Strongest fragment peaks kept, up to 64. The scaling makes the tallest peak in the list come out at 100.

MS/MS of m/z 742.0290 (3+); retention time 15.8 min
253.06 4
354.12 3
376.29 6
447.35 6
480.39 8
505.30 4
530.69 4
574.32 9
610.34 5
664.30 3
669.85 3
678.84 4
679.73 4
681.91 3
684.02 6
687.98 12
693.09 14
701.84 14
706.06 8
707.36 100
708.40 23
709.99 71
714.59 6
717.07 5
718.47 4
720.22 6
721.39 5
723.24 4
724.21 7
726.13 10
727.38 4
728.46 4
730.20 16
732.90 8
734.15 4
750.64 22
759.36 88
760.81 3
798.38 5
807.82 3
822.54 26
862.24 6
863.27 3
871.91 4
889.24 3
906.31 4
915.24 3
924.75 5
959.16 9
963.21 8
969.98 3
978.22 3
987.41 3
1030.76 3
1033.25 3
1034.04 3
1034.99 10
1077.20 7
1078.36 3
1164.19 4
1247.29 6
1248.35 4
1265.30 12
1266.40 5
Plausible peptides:
1. (+229.16)-ETNC(+57.02)QTNSTHDPYAK(+229.16), probability 0.99
Formula: C87[13C]8H148N24[15N]2O33S; Mass error: +0.9 ppm; Explained intensity: 56%; Bond coverage: 9 of 14; Source protein: Cytochrome P450 4X1 (CYP4X1, Q8N118); Observed mass: 2223.065 Da; Residues the ladder does not order: E1-C4, N7-T9
Fragment ions: {"y1": 376.29, "y2": 447.35, "y3": 610.34, "y4": 707.36, "y5": 822.54, "y6": 959.16, "y10²⁺": 681.91, "b4": 734.15, "b5": 862.24, "b6": 963.21, "b9": 1265.30, "b10²⁺": 701.84, "b11²⁺": 759.36, "b12²⁺": 807.82, "b13²⁺": 889.24, "y8²⁺ or b3": 574.32, "b10-H2O²⁺ or b10-NH3²⁺": 693.09, "b11-NH3²⁺ or b11-H2O²⁺": 750.64, "y4 M+1": 708.40, "b5 M+1": 863.27, "b9 M+1": 1266.40}

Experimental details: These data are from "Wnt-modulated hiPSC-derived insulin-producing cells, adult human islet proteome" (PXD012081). The material is from Homo sapiens. The sample: run type: fraction series; material: hiPSC-derived pancreatic endocrine cells and adult pancreatic islets (mixed in TMT pool); extract: basic pH reversed-phase peptide fraction. Digest: trypsin. Instrument: Orbitrap Fusion (fragmentation by CID). MS2 resolution: low (0.5 m/z tolerance).